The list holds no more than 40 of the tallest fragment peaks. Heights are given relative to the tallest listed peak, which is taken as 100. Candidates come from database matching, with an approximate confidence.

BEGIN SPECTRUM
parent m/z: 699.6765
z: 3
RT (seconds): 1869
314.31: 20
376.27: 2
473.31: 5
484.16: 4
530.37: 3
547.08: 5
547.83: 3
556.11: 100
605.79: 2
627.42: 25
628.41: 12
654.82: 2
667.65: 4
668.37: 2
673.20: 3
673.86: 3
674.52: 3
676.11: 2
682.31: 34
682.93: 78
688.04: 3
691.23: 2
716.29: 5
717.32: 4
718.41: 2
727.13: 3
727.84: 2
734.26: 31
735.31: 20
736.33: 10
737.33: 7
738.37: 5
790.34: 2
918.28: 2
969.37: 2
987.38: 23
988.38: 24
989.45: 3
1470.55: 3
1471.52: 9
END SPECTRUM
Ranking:
- MEEESGAPGVPSGNGAPGPK[TMT6plex]	good
Formula: C85[13C]4H142N23[15N]O32S
Calculated mass: 2096.0047 Da
Explained intensity: 56%
Source protein: Heterogeneous nuclear ribonucleoprotein M (HNRNPM, P52272)
Protein positions: 18-37
Taxon: Homo sapiens
Measured neutral mass: 2096.008 Da
Residues the ladder does not order: M1-A7, P8-V10, P11-A16
Fragment matches: y1 (376.27), y2 (473.31), y3 (530.37), y4 (627.42), y4++ (314.31), y10++ (556.11), y13++ (682.31), b7 (734.26), b10 (987.38), b16 (1470.55), b7-H2O (716.29), b10-H2O (969.37), y4 isotope (628.41)

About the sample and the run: Organism(s): Homo sapiens. Conditions of this sample: run type: fraction series; strain: Jurkat; material: cells; health: T-cell acute lymphoblastic leukemia cell line; time: 4 hours; tmt channels: vehicle (DMSO) x3, ALV1 1 µM, ALV2 1 µM; fraction: 2. Digestion enzyme: trypsin. Mass spectrometer Orbitrap Fusion Lumos, fragmentation CID. Fragment masses are of low resolution, good to about 0.5 m/z.